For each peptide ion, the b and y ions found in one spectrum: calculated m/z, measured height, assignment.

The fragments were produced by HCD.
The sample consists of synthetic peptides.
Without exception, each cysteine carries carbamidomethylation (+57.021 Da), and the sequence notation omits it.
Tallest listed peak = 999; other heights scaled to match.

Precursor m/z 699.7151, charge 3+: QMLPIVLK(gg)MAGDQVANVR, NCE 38
m/z: 1060.520 Int.: 999 "y10"
m/z: 929.480 Int.: 929 "y9"
m/z: 858.443 Int.: 799 "y8"
m/z: 686.394 Int.: 509 "y6"
m/z: 459.267 Int.: 370 "y4"
m/z: 260.106 Int.: 340 "b2"
m/z: 1302.658 Int.: 340 "y11"
m/z: 373.190 Int.: 270 "b3"
m/z: 175.119 Int.: 250 "y1"
m/z: 558.336 Int.: 250 "y5"
m/z: 1415.742 Int.: 210 "y12"
m/z: 801.421 Int.: 160 "y7"
m/z: 388.230 Int.: 100 "y3"
m/z: 1514.811 Int.: 100 "y13"
m/z: 274.187 Int.: 80 "y2"
m/z: 651.833 Int.: 80 "y11++"
m/z: 708.375 Int.: 60 "y12++"
m/z: 912.479 Int.: 60 "b16++"
m/z: 682.396 Int.: 30 "b6"
m/z: 795.480 Int.: 30 "b7"

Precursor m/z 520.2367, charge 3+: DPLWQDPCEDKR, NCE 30
m/z: 402.687 Int.: 999 "y6++"
m/z: 617.269 Int.: 599 "y9++"
m/z: 804.367 Int.: 589 "y6"
m/z: 213.087 Int.: 320 "b2"
m/z: 326.171 Int.: 300 "b3"
m/z: 303.214 Int.: 260 "y2"
m/z: 919.394 Int.: 220 "y7"
m/z: 524.230 Int.: 210 "y8++"
m/z: 673.812 Int.: 200 "y10++"
m/z: 707.314 Int.: 200 "y5"
m/z: 175.119 Int.: 180 "y1"
m/z: 460.201 Int.: 150 "y7++"
m/z: 547.283 Int.: 110 "y4"
m/z: 1047.452 Int.: 110 "y8"
m/z: 640.309 Int.: 90 "b5"
m/z: 512.250 Int.: 70 "b4"
m/z: 755.336 Int.: 70 "b6"
m/z: 418.241 Int.: 50 "y3"
m/z: 354.161 Int.: 20 "y5++"

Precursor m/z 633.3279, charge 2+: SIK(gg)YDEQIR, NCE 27
m/z: 533.270 Int.: 999 "y7++"
m/z: 823.394 Int.: 909 "y6"
m/z: 1065.532 Int.: 509 "y7"
m/z: 443.261 Int.: 320 "b3"
m/z: 660.331 Int.: 320 "y5"
m/z: 201.123 Int.: 90 "b2"
m/z: 545.304 Int.: 90 "y4"
m/z: 175.119 Int.: 80 "y1"
m/z: 589.812 Int.: 80 "y8++"
m/z: 416.262 Int.: 50 "y3"
m/z: 288.203 Int.: 40 "y2"
m/z: 606.325 Int.: 40 "b4"
m/z: 721.352 Int.: 20 "b5"
m/z: 1091.537 Int.: 20 "b8"

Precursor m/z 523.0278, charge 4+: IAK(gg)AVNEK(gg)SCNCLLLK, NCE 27
m/z: 746.866 Int.: 999 "y11++"
m/z: 625.323 Int.: 989 "y9++"
m/z: 147.113 Int.: 899 "y1"
m/z: 260.197 Int.: 809 "y2"
m/z: 1007.501 Int.: 769 "y8"
m/z: 373.281 Int.: 739 "y3"
m/z: 659.340 Int.: 709 "y15+++"
m/z: 486.365 Int.: 699 "y4"
m/z: 760.439 Int.: 609 "y6"
m/z: 185.128 Int.: 529 "b2"
m/z: 689.844 Int.: 480 "y10++"
m/z: 646.396 Int.: 390 "y5"
m/z: 498.303 Int.: 380 "b4"
m/z: 597.372 Int.: 380 "b5"
m/z: 504.254 Int.: 350 "y8++"
m/z: 920.469 Int.: 330 "y7"
m/z: 427.266 Int.: 270 "b3"
m/z: 635.661 Int.: 260 "y14+++"
m/z: 831.919 Int.: 250 "y13++"
m/z: 796.400 Int.: 180 "y12++"
m/z: 802.369 Int.: 180 "b12++"
m/z: 187.144 Int.: 160 "y3++"
m/z: 711.415 Int.: 150 "b6"
m/z: 585.317 Int.: 130 "b9++"
m/z: 610.638 Int.: 130 "b14+++"
m/z: 840.457 Int.: 130 "b7"
m/z: 722.354 Int.: 110 "b11++"
m/z: 858.911 Int.: 100 "b13++"
m/z: 299.190 Int.: 90 "b5++"
m/z: 420.732 Int.: 90 "b7++"
m/z: 460.738 Int.: 90 "y7++"
m/z: 541.801 Int.: 90 "b8++"
m/z: 481.905 Int.: 80 "b11+++"
m/z: 535.249 Int.: 80 "b12+++"
m/z: 249.655 Int.: 70 "b4++"

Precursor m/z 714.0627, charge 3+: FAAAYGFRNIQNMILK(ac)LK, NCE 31
m/z: 890.501 Int.: 999 "y14++"
m/z: 961.538 Int.: 979 "y16++"
m/z: 219.113 Int.: 709 "b2"
m/z: 808.969 Int.: 689 "y13++"
m/z: 926.019 Int.: 639 "y15++"
m/z: 290.150 Int.: 460 "b3"
m/z: 997.056 Int.: 340 "y17++"
m/z: 430.302 Int.: 250 "y3"
m/z: 147.113 Int.: 230 "y1"
m/z: 260.197 Int.: 120 "y2"
m/z: 997.538 Int.: 110 "b17++"
m/z: 901.554 Int.: 90 "y7"
m/z: 656.471 Int.: 80 "y5"
m/z: 780.458 Int.: 70 "y12++"
m/z: 361.187 Int.: 60 "b4"
m/z: 543.386 Int.: 60 "y4"

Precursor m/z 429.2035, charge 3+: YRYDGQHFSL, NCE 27
m/z: 577.754 Int.: 999 "b9++"
m/z: 460.704 Int.: 789 "b7++"
m/z: 132.102 Int.: 460 "y1"
m/z: 534.238 Int.: 440 "b8++"
m/z: 783.342 Int.: 370 "b6"
m/z: 110.071 Int.: 260 "Imm-H"
m/z: 920.401 Int.: 130 "b7"
m/z: 598.262 Int.: 110 "b4"
m/z: 219.134 Int.: 90 "y2"
m/z: 320.172 Int.: 80 "b2"
m/z: 299.635 Int.: 70 "b4++"
m/z: 483.235 Int.: 40 "b3"
m/z: 561.770 Int.: 40 "y9++"
m/z: 503.261 Int.: 30 "y4"
m/z: 655.283 Int.: 30 "b5"
m/z: 402.188 Int.: 10 "y7++"

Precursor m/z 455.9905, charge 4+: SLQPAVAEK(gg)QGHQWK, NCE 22
m/z: 498.260 Int.: 999 "y12+++"
m/z: 613.307 Int.: 839 "y9++"
m/z: 662.841 Int.: 330 "y10++"
m/z: 201.123 Int.: 260 "b2"
m/z: 577.789 Int.: 200 "y8++"
m/z: 497.272 Int.: 180 "b5"
m/z: 698.360 Int.: 150 "y11++"
m/z: 409.207 Int.: 130 "y9+++"
m/z: 329.182 Int.: 110 "b3"
m/z: 540.946 Int.: 110 "y13+++"
m/z: 513.267 Int.: 90 "y7++"
m/z: 426.235 Int.: 80 "b4"
m/z: 596.340 Int.: 80 "b6"
m/z: 746.886 Int.: 80 "y12++"
m/z: 442.230 Int.: 60 "y10+++"
m/z: 465.909 Int.: 50 "y11+++"
m/z: 147.113 Int.: 30 "y1"
m/z: 333.192 Int.: 30 "y2"
m/z: 461.251 Int.: 30 "y3"
m/z: 655.331 Int.: 30 "y5"
m/z: 783.390 Int.: 20 "y6"
m/z: 392.198 Int.: 10 "y6++"
m/z: 496.923 Int.: 10 "b13+++"
m/z: 598.310 Int.: 10 "y4"
m/z: 667.377 Int.: 10 "b7"

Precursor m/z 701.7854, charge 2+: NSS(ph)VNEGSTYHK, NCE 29
m/z: 935.422 Int.: 999 "y8"
m/z: 1034.490 Int.: 679 "y9"
m/z: 692.336 Int.: 549 "y6"
m/z: 821.379 Int.: 340 "y7"
m/z: 284.172 Int.: 260 "y2"
m/z: 202.082 Int.: 230 "b2"
m/z: 147.113 Int.: 160 "y1"
m/z: 468.215 Int.: 150 "y8++"
m/z: 1201.489 Int.: 140 "y10"
m/z: 548.283 Int.: 120 "y4"
m/z: 369.081 Int.: 110 "b3"
m/z: 447.235 Int.: 90 "y3"
m/z: 601.248 Int.: 90 "y10++"

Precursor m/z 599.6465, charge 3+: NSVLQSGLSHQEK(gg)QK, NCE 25
m/z: 748.894 Int.: 999 "y12++"
m/z: 798.429 Int.: 480 "y13++"
m/z: 692.352 Int.: 320 "y11++"
m/z: 628.323 Int.: 260 "y10++"
m/z: 301.151 Int.: 170 "b3"
m/z: 202.082 Int.: 140 "b2"
m/z: 841.945 Int.: 90 "y14++"
m/z: 584.807 Int.: 60 "y9++"
m/z: 799.431 Int.: 50 "b8"
m/z: 414.235 Int.: 40 "b4"
m/z: 147.113 Int.: 20 "y1"
m/z: 556.296 Int.: 20 "y8++"
m/z: 629.325 Int.: 20 "b6"
m/z: 774.410 Int.: 20 "y5"
m/z: 998.501 Int.: 20 "y7"
m/z: 275.171 Int.: 10 "y2"
m/z: 499.754 Int.: 10 "y7++"